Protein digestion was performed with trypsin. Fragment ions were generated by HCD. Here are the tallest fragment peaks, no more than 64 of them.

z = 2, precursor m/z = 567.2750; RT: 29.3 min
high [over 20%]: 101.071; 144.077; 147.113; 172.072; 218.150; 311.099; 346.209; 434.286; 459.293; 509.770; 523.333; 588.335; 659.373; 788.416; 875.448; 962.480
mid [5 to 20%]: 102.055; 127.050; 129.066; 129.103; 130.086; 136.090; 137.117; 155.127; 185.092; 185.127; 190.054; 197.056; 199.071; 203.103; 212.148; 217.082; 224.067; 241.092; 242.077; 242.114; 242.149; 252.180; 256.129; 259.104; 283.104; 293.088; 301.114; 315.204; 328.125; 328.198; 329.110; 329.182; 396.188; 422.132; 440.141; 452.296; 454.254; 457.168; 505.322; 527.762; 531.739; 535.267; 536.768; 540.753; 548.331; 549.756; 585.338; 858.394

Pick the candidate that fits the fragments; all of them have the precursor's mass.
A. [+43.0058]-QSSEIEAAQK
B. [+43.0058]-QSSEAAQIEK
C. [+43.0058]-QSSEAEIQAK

Candidate C: [+43.0058]-QSSEAEIQAK.

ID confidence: confident, 99%
Labelled peaks:
Imm-Q 101.071
Imm-E 102.055
y1-H2O 129.103
y1-NH3 130.086
a1 144.077
y1 147.113
b1 172.072
int SE-H2O 199.071
int SE 217.082
y2 218.150
b2-H2O 241.092
b2-NH3 242.077
int IQ 242.149
b2 259.104
b3-H2O 328.125
y3-H2O 328.198
b3-NH3 329.110
y3-NH3 329.182
y3 346.209
b4-H2O 457.168
y4 459.293
y5 588.335
y6 659.373
y7 788.416
y8 875.448
y9 962.480